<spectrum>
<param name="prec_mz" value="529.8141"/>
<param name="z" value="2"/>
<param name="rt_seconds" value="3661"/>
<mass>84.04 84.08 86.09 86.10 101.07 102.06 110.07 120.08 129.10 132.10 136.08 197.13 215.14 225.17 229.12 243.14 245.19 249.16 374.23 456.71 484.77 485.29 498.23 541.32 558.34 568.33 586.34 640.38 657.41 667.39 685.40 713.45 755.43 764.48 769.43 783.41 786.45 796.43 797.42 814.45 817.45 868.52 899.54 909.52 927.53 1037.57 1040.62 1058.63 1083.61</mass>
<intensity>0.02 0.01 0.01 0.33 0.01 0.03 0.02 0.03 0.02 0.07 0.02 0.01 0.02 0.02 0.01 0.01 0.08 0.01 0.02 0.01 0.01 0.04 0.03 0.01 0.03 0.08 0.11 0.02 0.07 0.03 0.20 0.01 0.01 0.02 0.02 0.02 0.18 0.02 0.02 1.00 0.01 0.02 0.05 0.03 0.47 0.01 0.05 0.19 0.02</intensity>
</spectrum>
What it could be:
1. RISQTVEIL - high
Modifications: none; Elemental formula: C46H83N13O15; Theoretical neutral mass: 1057.6132 Da; Explained intensity: 88%; Bonds covered: 5 of 8; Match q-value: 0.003; Source protein: Septin-5 (SEPTIN5, Q99719); Protein's organism: Homo sapiens; Order taken from the database: R1-Q4
Fragment annotation:
mz,ion
814.45,b7
927.53,b8
86.10,L/I immonium
685.40,b6
1058.63,precursor
786.45,a7
586.34,b5
568.33,b5-H2O
245.19,y2
657.41,a6
132.10,y1
899.54,a8
485.29,b4
558.34,a5
909.52,b8-H2O
667.39,b6-H2O
102.06,E immonium
84.04,E-H2O immonium
796.43,b7-H2O
215.14,internal-EI-CO
374.23,y3
797.42,b7-NH3
101.07,Q immonium
243.14,internal-EI
229.12,internal-VE

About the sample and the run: Species sampled: Homo sapiens. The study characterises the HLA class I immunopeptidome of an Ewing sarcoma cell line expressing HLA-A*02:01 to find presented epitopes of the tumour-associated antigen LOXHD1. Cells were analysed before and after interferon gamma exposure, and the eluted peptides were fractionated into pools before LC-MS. Sample details: run type: fraction series; strain: SK-N-MC expressing HLA-A*02:01; material: cells; health: Ewing sarcoma; treatment: untreated; extract: HLA class I peptides (bb7.2 immunoprecipitation); fraction: 2. Protease: none. Note that the instrument was Orbitrap Fusion.